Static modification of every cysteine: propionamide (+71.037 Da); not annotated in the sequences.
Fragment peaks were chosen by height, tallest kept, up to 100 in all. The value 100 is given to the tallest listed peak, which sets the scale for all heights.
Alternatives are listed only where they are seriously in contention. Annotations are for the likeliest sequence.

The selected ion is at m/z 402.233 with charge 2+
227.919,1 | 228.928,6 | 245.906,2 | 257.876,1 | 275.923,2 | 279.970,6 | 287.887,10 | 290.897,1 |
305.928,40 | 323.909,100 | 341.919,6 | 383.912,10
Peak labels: no ion series assigned
Best hit: NSVTALAK - tentative
Observed mass: 802.451 Da

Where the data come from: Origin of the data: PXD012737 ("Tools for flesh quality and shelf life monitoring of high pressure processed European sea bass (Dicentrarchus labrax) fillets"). The sample analysed here came from Dicentrarchus labrax. The sample: run type: pooled QC. Digest: trypsin. The spectra were recorded on TripleTOF 5600.